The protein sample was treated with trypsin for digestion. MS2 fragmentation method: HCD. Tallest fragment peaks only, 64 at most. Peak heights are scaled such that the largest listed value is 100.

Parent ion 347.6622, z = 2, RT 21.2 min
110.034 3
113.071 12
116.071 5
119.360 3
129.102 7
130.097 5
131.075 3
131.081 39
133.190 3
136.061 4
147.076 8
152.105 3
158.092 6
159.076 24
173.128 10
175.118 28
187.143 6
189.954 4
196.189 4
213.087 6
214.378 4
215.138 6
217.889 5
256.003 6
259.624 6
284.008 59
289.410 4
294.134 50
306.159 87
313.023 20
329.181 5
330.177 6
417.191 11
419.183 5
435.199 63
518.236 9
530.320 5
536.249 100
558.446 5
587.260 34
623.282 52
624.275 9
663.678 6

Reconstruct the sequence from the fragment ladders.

The neutral mass of the precursor (m/z 347.6622, 2+) is 693.310 Da.

Take water plus a proton (19.018) as the start and read the y series from the C-terminus:
y1 175.118: +156.100 = R
y2 306.159: +131.041 = M
y3 435.199: +129.040 = E
y4 536.249: +101.050 = T
y5 623.282: +87.033 = S
The gap from the last y ion to the whole peptide (MH+) is 71.04, which corresponds to A

The matched sequence, ASTEMR, has a theoretical mass of 693.312 Da.

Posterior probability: 99%
Peak assignments: 536.249: y(4) | 306.159: y(2) | 435.199: y(3) | 623.282: y(5) | 131.081: a(2) | 175.118: y(1) | 159.076: b(2) | 417.191: y(3)-18 | 518.236: y(4)-18 | 158.092: y(1)-17 | 259.624: y(4)-18^2+